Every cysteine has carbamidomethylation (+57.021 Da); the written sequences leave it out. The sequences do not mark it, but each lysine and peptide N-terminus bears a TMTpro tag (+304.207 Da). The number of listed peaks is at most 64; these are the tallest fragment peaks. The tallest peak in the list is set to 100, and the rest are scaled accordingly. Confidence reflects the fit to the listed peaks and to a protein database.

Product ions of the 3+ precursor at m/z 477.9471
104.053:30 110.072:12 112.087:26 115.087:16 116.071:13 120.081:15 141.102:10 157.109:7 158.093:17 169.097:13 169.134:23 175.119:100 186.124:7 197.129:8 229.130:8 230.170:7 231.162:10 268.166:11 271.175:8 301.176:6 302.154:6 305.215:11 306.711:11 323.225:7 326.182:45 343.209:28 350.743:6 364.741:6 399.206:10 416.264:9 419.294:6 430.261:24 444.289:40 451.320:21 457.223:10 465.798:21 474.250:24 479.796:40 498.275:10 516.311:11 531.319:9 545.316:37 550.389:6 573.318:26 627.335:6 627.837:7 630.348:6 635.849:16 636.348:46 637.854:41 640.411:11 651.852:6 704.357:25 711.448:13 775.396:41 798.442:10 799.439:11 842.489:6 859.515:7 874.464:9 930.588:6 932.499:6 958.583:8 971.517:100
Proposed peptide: RPVAMVMPAR
ID confidence: 99%
PTMs: only the fixed ones
Calculated mass: 1430.8175 Da
Bonds covered: 8 of 9
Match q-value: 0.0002
Protein match: Plectin (PLEC, Q15149)
Residues: 102-111
Organism: Homo sapiens
Neutral mass: 1430.819 Da
Order not fixed by the main ion series: P8-A9
Peak assignments:
immonium M	104.053
immonium R-17	112.087
internal-PA-28	141.102
y1-18	157.109
y1-17	158.093
internal-PA	169.097
internal-PV-28	169.134
y1	175.119
internal-PV	197.129
y2-17	229.130
b1^2	231.162
internal-PVA	268.166
b2-17^2	271.175
internal-VAM	302.154
cleaved tag	305.215
y3-17	326.182
y3	343.209
b4^2	364.741
internal-PVAM	399.206
b5^2	430.261
y4-17	457.223
y4	474.250
b6^2	479.796
internal-PVAMV	498.275
b7^2	545.316
y5	573.318
b3-17	640.411
y6	704.357
b4-17	711.448
y7	775.396
b5-17	842.489
b5	859.515
y8	874.464
a6	930.588
b6	958.583
y9	971.517

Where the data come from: Proteins were cut into peptides with trypsin. Fragmentation method: HCD.